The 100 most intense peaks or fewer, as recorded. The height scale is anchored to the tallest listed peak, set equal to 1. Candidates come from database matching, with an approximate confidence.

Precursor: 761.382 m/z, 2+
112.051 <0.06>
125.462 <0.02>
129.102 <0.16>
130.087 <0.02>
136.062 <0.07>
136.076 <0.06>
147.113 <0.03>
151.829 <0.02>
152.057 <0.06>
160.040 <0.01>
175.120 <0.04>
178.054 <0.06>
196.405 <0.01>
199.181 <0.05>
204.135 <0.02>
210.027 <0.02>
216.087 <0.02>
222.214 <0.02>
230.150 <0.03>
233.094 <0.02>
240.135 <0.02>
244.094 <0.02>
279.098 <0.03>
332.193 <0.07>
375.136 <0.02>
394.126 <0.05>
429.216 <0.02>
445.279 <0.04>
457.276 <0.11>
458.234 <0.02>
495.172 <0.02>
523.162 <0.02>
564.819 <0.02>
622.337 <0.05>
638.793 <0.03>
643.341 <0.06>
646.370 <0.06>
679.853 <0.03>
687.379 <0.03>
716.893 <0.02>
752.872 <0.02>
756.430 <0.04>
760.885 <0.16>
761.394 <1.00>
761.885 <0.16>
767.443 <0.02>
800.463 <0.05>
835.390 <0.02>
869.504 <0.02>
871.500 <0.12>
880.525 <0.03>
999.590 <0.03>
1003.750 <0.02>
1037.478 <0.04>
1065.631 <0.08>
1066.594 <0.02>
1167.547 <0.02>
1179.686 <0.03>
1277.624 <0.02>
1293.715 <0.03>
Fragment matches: [(147.113, "y(1)"), (332.193, "y(3)"), (445.279, "y(4)"), (687.379, "y(6)"), (800.463, "y(7)"), (871.500, "y(8)"), (999.590, "y(9)"), (564.819, "y(10)++"), (622.337, "y(11)++"), (679.853, "y(12)++"), (279.098, "b(2)"), (394.126, "b(3)"), (523.162, "b(4)"), (835.390, "b(7)"), (129.102, "y(1)-H2O"), (130.087, "y(1)-NH3"), (495.172, "a(4)"), (752.872, "p-NH3++"), (136.076, "imm(Y)")]
Possible identities: {"YDDEKALNQLGQK": "99%"}
Matched intensity: 26%
Bond coverage: 10 of 12
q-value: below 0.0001
Protein match: N5-carboxyaminoimidazole ribonucleotide synthase (purK, Q99V32)
Protein positions: 58-70
Protein's organism: Staphylococcus aureus
Observed mass: 1520.749 Da
Stretches of unproven order: N8-Q9, G11-Q12
Probably mixed in: TKNNPVLIGEPGVGK, 2+, precursor 761.93. Ions: y(2) 204.135, b(2) 230.150, y(5) 457.276, b(4) 458.234, y(7) 643.341, y(8) 756.430, b(7) 767.443, y(9) 869.504, b(8) 880.525, y(11) 1065.631, b(10) 1066.594, y(13) 1293.715

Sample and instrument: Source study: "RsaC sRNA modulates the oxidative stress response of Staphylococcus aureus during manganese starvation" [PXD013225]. Organism: Staphylococcus aureus. Experimental condition: material: cytoplasmic proteins; method: label-free nanoLC-MS/MS. Proteolysis was carried out with trypsin.